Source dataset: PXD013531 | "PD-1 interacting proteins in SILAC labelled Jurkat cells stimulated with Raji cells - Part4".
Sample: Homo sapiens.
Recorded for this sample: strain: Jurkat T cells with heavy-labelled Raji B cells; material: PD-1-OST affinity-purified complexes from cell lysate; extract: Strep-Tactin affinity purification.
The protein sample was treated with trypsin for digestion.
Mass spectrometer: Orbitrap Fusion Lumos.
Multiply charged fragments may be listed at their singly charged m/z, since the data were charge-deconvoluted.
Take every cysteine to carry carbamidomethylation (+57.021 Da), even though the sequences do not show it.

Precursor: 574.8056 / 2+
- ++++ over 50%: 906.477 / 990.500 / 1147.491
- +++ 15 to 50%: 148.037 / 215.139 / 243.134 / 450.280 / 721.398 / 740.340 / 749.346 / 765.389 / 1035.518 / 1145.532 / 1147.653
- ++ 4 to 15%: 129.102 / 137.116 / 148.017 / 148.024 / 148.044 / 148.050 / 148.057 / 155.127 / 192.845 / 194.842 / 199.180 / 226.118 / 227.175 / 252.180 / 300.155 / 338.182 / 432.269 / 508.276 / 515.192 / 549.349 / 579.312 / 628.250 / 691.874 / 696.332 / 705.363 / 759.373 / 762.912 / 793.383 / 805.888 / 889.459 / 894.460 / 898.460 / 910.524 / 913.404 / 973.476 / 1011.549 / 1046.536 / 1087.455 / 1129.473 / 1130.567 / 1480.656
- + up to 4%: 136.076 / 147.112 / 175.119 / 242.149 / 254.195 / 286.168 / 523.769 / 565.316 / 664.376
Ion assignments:
y1: 155.127
y2: 252.180
y4: 450.280
y5: 549.349
y6: 664.376
y7: 721.398
y9: 906.477
y10: 1035.518
b2: 243.134
b3: 300.155
y1-18: 137.116
y4-18: 432.269
a2: 215.139
Proposed sequence: LEGQGDVPTPK[+8.0142]
Confidence: confident, 99%
Elemental formula: C43[13C]6H81N11[15N]2O18 | Monoisotopic mass: 1147.5965 Da | Bond coverage: 9 of 10 | Protein: Protein SGT1 homolog (SUGT1, Q9Y2Z0) | Species: Homo sapiens | Measured neutral mass: 1147.597 Da